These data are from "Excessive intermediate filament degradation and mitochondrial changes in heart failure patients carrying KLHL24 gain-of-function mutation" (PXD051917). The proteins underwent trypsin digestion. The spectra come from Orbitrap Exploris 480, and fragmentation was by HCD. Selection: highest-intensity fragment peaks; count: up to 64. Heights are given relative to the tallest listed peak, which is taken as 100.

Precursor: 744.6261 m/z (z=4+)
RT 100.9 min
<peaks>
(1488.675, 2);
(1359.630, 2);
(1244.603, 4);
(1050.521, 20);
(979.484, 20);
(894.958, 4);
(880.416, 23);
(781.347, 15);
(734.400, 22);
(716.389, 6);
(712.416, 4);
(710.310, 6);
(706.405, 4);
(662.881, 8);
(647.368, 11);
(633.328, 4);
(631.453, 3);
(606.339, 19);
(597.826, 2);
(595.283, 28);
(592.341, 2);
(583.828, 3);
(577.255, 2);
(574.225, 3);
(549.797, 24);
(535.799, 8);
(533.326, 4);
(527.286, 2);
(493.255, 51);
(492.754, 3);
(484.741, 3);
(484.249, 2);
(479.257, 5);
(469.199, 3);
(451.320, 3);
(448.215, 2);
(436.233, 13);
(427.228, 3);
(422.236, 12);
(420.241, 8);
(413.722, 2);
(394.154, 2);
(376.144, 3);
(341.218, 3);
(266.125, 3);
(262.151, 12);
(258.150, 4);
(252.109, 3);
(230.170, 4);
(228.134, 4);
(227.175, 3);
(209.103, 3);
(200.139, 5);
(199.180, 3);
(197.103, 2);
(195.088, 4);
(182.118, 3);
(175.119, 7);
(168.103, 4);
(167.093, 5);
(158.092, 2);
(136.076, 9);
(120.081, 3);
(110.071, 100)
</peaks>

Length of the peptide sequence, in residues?
24 residues in total.

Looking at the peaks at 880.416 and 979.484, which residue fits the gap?
For a gap of 99.068, the match is valine (V), with residue mass 99.068.

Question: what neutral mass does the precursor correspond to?
Mass (neutral) 2974.475 Da, computed as (m/z − 1.00728) × 4.

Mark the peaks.
175.119 → y1 +R
262.151 → y2 +S
448.215 → y4 +GE
595.283 → y5 +F
710.310 → y6 +D
781.347 → y7 +A
880.416 → y8 +V
979.484 → y9 +V
1050.521 → y10 +A
1244.603 → y12 +GH
1359.630 → y13 +D
1488.675 → y14 +E
420.241 → b1 +[TMTpro]-D
533.326 → b2 +L
647.368 → b3 +N
734.400 → b4 +S
436.233 → b5²⁺ +H
493.255 → b6²⁺ +N
549.797 → b7²⁺ +I
606.339 → b8²⁺ +L
662.881 → b9²⁺ +L
894.958 → b13²⁺
158.092 → y1-NH3
716.389 → b4-H2O
427.228 → b5-H2O²⁺
484.249 → b6-H2O²⁺
484.741 → b6-NH3²⁺
597.826 → b8-NH3²⁺
706.405 → a4
167.093 → internal GH-CO
195.088 → internal GH
199.180 → internal IL-CO
200.139 → internal LN-CO
209.103 → internal HA
227.175 → internal IL
228.134 → internal LN
252.109 → internal HN
266.125 → internal GHA
341.218 → internal NIL
110.071 → imm. H
120.081 → imm. F
136.076 → imm. Y

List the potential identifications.
1. [TMTpro]-DLNSHNILLYEDGHAVVADFGESR, high

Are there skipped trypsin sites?
Missed sites: 0.

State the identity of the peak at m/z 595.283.
The annotation at m/z 595.283 is y5, which stands for the last 5 residues (FGESR), charge 1+.

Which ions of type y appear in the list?
y1, y2, y4, y5, y6, y7, y8, y9, y10, y12, y13 and y14.

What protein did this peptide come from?
Serine/threonine-protein kinase TNNI3K (TNNI3K, Q59H18), residues 588 to 611.